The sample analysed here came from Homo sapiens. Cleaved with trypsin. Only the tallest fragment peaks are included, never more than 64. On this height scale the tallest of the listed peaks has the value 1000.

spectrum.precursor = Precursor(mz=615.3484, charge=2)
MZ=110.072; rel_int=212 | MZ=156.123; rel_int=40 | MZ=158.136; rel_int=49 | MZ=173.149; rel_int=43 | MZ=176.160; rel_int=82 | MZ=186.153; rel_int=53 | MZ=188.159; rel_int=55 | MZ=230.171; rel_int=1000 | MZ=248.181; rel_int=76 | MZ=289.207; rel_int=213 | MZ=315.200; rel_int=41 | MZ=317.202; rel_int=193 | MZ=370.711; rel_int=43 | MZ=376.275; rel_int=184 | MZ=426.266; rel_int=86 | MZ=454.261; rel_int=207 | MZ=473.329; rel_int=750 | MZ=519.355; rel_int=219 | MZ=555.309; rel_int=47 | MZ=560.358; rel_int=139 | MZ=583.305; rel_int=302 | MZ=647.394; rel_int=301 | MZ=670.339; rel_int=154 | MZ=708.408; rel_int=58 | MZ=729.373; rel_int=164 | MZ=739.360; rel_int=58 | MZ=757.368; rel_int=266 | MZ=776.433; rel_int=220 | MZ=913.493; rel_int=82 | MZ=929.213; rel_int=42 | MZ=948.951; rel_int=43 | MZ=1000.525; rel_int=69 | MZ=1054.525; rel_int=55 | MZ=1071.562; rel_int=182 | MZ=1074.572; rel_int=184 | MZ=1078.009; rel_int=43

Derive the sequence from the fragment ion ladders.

With m/z 615.3484 and charge 2+, the precursor has a neutral mass of 1228.682 Da.

Start at 19.018 (water plus a proton) and follow the y series from the C-terminus:
y1 376.275: +357.257 = K(+229.16)
y2 473.329: +97.054 = P
y3 560.358: +87.029 = S
y4 647.394: +87.036 = S
y5 776.433: +129.039 = E
y6 913.493: +137.060 = H
Intact peptide (MH+) less the final y ion: 316.20 = S with the terminal +229.16

b series, read from the N-terminus, starting from a proton (1.007):
b1 317.202: +316.195 = S with the terminal +229.16
b2 454.261: +137.059 = H
b3 583.305: +129.044 = E
b4 670.339: +87.034 = S
b5 757.368: +87.029 = S
Gap between the last b ion and the whole peptide (MH+, less water): 454.31 = a gap that could be K(+229.16) + P

Matched to [TMT6plex]-SHESSPK[TMT6plex], 1228.682 Da calc.

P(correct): 99%
Explained peaks: 110.072 (imm. H); 230.171 (intact tag); 289.207 (a1); 317.202 (b1); 376.275 (y1); 426.266 (a2); 454.261 (b2); 473.329 (y2); 555.309 (a3); 560.358 (y3); 583.305 (b3); 647.394 (y4); 670.339 (b4); 729.373 (a5); 739.360 (b5-H2O); 757.368 (b5); 776.433 (y5); 913.493 (y6)